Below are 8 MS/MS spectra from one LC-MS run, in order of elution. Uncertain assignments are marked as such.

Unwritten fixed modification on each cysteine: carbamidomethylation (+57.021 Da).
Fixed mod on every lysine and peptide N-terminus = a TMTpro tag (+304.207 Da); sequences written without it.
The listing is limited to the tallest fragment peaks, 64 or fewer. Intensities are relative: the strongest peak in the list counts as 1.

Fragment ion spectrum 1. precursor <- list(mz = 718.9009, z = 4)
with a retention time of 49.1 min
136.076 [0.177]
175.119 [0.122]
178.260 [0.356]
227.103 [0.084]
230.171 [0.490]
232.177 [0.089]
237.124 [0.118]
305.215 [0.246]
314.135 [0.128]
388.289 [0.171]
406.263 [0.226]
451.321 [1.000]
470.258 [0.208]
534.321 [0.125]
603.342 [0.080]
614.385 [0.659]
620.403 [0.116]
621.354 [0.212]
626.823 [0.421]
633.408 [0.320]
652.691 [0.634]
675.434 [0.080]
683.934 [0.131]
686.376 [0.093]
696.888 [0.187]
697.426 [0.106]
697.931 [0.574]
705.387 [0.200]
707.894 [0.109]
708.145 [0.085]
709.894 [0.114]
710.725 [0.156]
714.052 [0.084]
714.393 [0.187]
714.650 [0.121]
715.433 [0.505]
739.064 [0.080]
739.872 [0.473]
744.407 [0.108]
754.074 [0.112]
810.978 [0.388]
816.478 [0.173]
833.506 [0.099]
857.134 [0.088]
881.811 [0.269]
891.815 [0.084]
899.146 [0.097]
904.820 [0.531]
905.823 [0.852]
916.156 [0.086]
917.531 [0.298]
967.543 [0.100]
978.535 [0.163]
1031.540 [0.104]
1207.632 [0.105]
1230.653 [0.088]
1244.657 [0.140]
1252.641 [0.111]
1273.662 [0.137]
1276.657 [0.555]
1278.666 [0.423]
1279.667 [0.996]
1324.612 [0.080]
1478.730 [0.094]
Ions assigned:
* 451.321 = y1
* 614.385 = y2
* 715.433 = y3
* 816.478 = y4
* 917.531 = y5
* 1252.641 = y8
* 626.823 = y8++
* 1478.730 = y10
* 739.872 = y10++
* 406.263 = b1
* 534.321 = b2
* 621.354 = b3
* 833.506 = b5
* 633.408 = b6++
* 697.931 = b7++
* 810.978 = b9++
* 978.535 = b12++
* 697.426 = y3-H2O
* 603.342 = b3-H2O
* 714.393 = precursor-H2O++++
* 714.650 = precursor-NH3++++
* 227.103 = internal EP
* 675.434 = internal LKE
* 136.076 = imm Y
* 305.215 = cleaved tag
Peptide: TQSVLKEPEPTDTTTYK + a sodium ion in place of a proton (+21.982 Da) (site open)
Match confidence: 90%
Runners-up: n/a

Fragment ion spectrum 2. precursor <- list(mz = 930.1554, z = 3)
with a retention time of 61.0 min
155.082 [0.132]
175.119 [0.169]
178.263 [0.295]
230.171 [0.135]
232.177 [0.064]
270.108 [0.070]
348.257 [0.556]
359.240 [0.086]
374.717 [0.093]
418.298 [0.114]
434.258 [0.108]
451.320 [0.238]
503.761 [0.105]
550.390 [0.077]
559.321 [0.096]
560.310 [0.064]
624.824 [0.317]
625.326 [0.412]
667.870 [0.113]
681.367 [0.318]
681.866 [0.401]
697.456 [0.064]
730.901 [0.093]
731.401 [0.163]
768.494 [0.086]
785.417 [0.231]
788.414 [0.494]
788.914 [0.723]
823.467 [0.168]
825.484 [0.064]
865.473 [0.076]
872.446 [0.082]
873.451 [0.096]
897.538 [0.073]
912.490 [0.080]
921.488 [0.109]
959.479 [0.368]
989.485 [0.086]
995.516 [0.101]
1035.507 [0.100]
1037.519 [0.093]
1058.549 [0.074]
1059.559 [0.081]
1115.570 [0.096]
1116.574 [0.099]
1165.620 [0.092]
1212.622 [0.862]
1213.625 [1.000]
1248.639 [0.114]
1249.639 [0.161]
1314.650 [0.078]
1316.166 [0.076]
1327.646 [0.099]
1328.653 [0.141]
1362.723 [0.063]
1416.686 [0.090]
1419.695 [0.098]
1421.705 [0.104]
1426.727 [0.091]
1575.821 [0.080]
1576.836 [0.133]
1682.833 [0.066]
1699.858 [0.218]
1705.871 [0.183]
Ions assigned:
* 175.119 = y1
* 359.240 = y3
* 559.321 = y5
* 785.417 = y7
* 872.446 = y8
* 959.479 = y9
* 1058.549 = y10
* 1115.570 = y11
* 1212.622 = y12
* 1327.646 = y13
* 1426.727 = y14
* 374.717 = b4++
* 503.761 = b6++
* 1248.639 = b8
* 624.824 = b8++
* 681.367 = b9++
* 730.901 = b10++
* 1575.821 = b11
* 788.414 = b11++
* 731.401 = b4-NH3
* 989.485 = b6-NH3
* 270.108 = internal DPG
* 625.326 = b8++ iso1
* 681.866 = b9++ iso1
* 788.914 = b11++ iso1
* 873.451 = y8 iso1
* 1059.559 = y10 iso1
* 1116.574 = y11 iso1
* 1213.625 = y12 iso1
* 1249.639 = b8 iso1
* 1328.653 = y13 iso1
* 1576.836 = b11 iso1
Peptide: TARDEEIELVDPGVSSPEAEALR as its M+1 isotope
Match confidence: 99%
Runners-up: n/a
Bond coverage: 14 of 22
Stretches of unproven order: T1-D4, I7-E8, P17-E18, A19-E20, A21-L22

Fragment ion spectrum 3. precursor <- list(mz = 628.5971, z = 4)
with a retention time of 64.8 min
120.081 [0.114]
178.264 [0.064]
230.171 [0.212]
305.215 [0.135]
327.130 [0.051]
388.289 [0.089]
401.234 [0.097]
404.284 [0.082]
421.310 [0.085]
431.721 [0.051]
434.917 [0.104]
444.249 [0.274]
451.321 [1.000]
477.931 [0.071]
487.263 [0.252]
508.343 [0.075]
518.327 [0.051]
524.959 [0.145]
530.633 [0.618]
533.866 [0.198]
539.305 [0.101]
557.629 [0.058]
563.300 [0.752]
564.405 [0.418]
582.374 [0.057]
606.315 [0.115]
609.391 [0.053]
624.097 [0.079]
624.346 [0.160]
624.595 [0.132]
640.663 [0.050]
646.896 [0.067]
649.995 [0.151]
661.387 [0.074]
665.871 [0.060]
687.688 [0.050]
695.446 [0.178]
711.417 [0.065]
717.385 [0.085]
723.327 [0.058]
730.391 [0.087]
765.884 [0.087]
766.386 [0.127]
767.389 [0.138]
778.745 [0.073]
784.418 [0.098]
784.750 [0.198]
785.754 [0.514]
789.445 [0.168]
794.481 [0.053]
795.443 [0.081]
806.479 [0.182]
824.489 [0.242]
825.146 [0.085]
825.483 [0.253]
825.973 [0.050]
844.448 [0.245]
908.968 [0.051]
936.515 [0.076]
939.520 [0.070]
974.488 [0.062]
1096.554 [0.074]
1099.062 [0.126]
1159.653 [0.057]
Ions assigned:
* 451.321 = y1
* 564.405 = y2
* 695.446 = y3
* 824.489 = y4
* 404.284 = b1
* 518.327 = b2
* 582.374 = b5++
* 646.896 = b6++
* 711.417 = b7++
* 844.448 = b9++
* 908.968 = b10++
* 974.488 = b11++
* 806.479 = y4-H2O
* 723.327 = y9-NH3++
* 624.097 = precursor-H2O++++
* 624.346 = precursor-NH3++++
* 305.215 = cleaved tag
* 624.595 = precursor-NH3++++ iso1
Peptide: VNVKNEEIDEMIK and a calcium ion in place of two protons (+37.947 Da), position not fixed by the fragments
Match confidence: 90%
Runners-up: n/a

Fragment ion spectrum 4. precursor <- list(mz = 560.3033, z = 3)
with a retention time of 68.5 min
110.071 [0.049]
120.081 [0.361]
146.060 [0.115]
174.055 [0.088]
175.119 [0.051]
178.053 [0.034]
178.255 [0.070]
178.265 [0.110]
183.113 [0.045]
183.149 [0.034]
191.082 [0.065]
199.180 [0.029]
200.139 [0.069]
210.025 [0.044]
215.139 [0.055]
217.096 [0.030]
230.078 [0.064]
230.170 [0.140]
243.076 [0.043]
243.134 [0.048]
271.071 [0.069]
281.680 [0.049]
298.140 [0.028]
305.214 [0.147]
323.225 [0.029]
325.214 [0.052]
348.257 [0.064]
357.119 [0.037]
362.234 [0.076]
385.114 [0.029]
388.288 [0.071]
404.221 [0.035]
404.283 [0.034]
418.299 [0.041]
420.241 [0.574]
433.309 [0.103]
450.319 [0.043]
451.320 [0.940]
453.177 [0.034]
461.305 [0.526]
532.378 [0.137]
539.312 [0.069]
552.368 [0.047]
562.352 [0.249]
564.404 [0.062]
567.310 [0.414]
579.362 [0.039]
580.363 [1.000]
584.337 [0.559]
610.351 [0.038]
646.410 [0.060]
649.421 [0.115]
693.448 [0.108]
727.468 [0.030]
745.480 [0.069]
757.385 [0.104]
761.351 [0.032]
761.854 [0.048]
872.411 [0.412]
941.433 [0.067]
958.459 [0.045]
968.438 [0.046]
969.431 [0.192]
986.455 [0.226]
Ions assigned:
* 451.320 = y1
* 580.363 = y2
* 693.448 = y3
* 420.241 = b1
* 567.310 = b2
* 757.385 = b3
* 872.411 = b4
* 986.455 = b5
* 433.309 = y1-H2O
* 562.352 = y2-H2O
* 281.680 = y2-H2O++
* 968.438 = b5-H2O
* 969.431 = b5-NH3
* 539.312 = a2
* 958.459 = a5
* 215.139 = internal LE-CO
* 230.078 = internal DN
* 243.134 = internal LE
* 453.177 = internal FW(kyn)D
* 120.081 = imm F
* 305.214 = cleaved tag
Peptide: DFW(kyn)DNLEK
Match confidence: 90%
Runners-up: n/a
Mass error: +1.3 ppm
Bond coverage: 7 of 7
Stretches of unproven order: none

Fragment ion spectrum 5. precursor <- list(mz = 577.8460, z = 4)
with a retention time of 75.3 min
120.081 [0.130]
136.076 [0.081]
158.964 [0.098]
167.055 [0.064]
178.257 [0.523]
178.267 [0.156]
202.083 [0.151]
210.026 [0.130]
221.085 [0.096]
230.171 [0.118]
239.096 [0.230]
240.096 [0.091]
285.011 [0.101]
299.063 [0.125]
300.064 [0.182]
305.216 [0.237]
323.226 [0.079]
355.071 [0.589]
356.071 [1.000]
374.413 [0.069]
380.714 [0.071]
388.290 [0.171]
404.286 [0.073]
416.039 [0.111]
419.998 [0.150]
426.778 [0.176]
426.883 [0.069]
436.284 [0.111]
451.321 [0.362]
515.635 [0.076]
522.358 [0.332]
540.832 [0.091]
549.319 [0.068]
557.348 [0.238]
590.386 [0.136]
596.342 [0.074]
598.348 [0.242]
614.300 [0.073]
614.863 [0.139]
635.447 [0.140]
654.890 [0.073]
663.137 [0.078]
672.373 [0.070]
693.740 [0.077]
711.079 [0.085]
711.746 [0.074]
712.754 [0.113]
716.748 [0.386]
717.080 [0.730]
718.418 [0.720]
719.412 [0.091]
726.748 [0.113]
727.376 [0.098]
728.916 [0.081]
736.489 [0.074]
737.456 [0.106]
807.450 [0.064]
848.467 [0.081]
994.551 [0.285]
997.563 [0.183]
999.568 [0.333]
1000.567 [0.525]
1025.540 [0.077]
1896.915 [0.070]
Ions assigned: none made
Peptide: unidentified

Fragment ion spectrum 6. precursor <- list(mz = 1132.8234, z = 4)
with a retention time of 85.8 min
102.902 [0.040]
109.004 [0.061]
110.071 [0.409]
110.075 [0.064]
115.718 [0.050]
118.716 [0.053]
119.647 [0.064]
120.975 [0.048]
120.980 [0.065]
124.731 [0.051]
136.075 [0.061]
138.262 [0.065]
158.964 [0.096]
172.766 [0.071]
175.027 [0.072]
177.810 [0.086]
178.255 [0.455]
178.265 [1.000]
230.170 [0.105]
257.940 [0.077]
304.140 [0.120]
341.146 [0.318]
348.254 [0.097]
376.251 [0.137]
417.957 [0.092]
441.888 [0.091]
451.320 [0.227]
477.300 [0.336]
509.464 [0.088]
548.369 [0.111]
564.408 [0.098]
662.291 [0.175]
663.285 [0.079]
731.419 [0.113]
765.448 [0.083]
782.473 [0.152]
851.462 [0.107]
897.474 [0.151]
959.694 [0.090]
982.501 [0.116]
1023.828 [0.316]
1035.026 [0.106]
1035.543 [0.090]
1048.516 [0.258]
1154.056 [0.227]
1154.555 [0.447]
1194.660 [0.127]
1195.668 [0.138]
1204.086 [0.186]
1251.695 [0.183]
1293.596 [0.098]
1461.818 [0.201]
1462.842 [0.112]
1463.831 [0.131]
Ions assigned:
* 451.320 = y1
* 564.408 = y2
* 782.473 = y3
* 1194.660 = y7
* 1251.695 = y8
* 1461.818 = y10
* 731.419 = y10++
* 376.251 = b1
* 477.300 = b2
* 851.462 = b5
* 982.501 = b15++
* 1154.056 = b18++
* 765.448 = y3-NH3
* 348.254 = a1
* 341.146 = internal PQD
* 662.291 = internal PSHPQD
* 110.071 = imm H
* 136.075 = imm Y
* 1154.555 = b18++ iso1
* 1195.668 = y7 iso1
Peptide: ATPYNYPVPVRDDGNMPDVPSHPQDPLGPSLDW(diox)LK
Match confidence: 40%
Runners-up: n/a

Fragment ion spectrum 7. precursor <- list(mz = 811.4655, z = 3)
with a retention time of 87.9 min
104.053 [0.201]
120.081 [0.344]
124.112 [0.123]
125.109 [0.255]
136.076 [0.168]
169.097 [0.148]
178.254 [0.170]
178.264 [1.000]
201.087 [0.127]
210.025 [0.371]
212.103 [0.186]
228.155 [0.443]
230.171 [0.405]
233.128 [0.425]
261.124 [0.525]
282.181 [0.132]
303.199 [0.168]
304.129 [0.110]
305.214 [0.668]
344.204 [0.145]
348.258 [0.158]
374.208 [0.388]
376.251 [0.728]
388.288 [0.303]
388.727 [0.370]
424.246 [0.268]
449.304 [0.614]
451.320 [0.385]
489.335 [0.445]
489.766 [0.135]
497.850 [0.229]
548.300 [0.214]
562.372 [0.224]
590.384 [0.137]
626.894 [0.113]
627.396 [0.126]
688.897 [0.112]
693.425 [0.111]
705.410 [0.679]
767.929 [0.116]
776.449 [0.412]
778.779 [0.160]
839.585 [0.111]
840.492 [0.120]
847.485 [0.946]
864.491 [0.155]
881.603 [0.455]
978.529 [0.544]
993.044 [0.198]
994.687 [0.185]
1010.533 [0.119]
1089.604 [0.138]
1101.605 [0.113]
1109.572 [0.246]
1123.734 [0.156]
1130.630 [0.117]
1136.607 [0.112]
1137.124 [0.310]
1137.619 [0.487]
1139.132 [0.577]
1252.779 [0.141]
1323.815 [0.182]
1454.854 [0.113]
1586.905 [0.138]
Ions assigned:
* 451.320 = y1
* 1454.854 = y7
* 864.491 = y10++
* 376.251 = b1
* 489.335 = b2
* 590.384 = b3
* 705.410 = b4
* 776.449 = b5
* 847.485 = b6
* 978.529 = b7
* 348.258 = a1
* 104.053 = imm M
* 305.214 = cleaved tag
Peptide: AITDAAMM(ox)AE(-h2o)ELKK
Match confidence: 45%
Runners-up: AITDAAMM(ox)AEE(-h2o)LKK (confidence 45%)
Too few site-determining ions to place the modification firmly.

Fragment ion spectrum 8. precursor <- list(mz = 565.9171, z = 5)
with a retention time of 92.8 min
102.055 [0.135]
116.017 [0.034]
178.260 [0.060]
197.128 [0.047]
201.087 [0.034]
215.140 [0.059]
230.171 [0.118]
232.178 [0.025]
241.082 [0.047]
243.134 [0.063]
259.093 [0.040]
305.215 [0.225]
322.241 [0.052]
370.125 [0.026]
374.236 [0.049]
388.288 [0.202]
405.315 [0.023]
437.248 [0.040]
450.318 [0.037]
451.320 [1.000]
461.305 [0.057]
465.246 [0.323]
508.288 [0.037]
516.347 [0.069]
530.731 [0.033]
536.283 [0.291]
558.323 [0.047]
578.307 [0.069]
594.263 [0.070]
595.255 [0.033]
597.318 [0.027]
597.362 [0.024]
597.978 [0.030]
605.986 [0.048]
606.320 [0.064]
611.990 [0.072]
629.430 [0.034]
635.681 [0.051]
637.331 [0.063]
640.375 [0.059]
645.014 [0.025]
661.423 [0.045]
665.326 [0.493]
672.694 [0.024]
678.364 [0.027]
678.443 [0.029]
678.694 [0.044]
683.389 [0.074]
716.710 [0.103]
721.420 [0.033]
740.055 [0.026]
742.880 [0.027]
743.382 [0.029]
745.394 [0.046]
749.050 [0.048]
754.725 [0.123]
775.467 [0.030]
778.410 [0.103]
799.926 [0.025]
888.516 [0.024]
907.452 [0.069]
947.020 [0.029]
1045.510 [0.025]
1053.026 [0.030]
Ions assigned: none made
Peptide: no confident match

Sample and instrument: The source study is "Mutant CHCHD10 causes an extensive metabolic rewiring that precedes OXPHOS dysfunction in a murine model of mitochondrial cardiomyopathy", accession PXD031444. Material from Mus musculus was analysed. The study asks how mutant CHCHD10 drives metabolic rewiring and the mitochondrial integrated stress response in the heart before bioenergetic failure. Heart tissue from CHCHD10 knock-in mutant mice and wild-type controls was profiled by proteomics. The sample: material: heart. Digestion protease: trypsin. For these measurements the instrument was Orbitrap Fusion Lumos and fragmentation was done by HCD.